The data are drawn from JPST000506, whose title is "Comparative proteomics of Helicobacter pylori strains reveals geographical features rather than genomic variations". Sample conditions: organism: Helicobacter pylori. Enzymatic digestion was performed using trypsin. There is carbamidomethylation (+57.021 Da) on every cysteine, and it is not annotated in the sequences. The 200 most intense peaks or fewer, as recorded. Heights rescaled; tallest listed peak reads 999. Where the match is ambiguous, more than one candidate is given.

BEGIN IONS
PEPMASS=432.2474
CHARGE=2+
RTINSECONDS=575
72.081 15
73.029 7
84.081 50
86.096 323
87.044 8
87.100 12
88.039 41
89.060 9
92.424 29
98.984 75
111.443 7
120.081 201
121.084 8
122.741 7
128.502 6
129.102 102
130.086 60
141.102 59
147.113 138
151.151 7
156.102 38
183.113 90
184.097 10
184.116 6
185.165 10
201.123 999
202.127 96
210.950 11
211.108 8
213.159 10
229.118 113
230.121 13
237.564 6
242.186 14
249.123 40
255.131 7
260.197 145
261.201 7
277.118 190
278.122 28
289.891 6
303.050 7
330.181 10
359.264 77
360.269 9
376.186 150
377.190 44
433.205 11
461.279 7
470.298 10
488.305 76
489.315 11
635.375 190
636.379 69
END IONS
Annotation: 147.113 [y1 +K], 260.197 [y2 +L], 359.264 [y3 +V], 488.305 [y4 +E], 635.375 [y5 +F], 229.118 [b2 +DL], 376.186 [b3 +F], 129.102 [y1-H2O], 130.086 [y1-NH3], 242.186 [y2-H2O], 470.298 [y4-H2O], 211.108 [b2-H2O], 88.039 [a1], 201.123 [a2], 185.165 [int VL-CO], 213.159 [int VL], 249.123 [int FE-CO], 277.118 [int FE], 72.081 [Imm-V], 84.081 [Imm-K-NH3], 86.096 [Imm-L/I], 120.081 [Imm-F], 87.100 [Imm-L/I isotope], 121.084 [Imm-F isotope], 202.127 [a2 isotope], 230.121 [b2 isotope], 261.201 [y2 isotope], 278.122 [int FE isotope], 360.269 [y3 isotope], 377.190 [b3 isotope], 636.379 [y5 isotope]
Interpretation: DLFEVLK, probability 99%
Elemental formula: C41H66N8O12 | Calculated mass: 862.4800 Da | Mass error: +0.3 ppm | Matched intensity: 88% | Backbone bonds with an ion: 5 of 6 | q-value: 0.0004 | Protein match: Quinolinate synthase (nadA, O25910) | Protein's organism: Helicobacter pylori | Measured neutral mass: 862.480 Da | Order not shown by the fragments: D1-L2